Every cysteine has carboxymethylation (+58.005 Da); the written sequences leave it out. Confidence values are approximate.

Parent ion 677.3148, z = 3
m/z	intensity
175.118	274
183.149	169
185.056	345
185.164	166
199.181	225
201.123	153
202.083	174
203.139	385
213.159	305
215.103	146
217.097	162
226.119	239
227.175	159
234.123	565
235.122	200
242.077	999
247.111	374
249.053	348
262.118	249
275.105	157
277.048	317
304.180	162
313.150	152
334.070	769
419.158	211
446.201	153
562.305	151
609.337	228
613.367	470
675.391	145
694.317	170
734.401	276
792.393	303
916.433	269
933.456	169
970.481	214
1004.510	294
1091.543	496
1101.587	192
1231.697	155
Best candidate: DCGIPLSHLQVDGGMTSNK
Posterior probability: 60%
Other candidates: another sequence or form, probability 40%
Precursor neutral mass: 2028.923 Da
Fragment annotation:
| m/z | ion |
|---|---|
| 334.070 | b3 |
| 249.053 | a2 |
| 277.048 | b2 |
| 792.393 | y15++ |
| 694.317 | y7 |
| 446.201 | y9-NH3++ |

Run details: Organisms in this study: Callithrix jacchus and Mus musculus. The sample: health: normal; time: adult; extract: postsynaptic density fraction. Protein cleavage by trypsin. Precursors were fragmented using HCD; instrument: Q Exactive HF-X.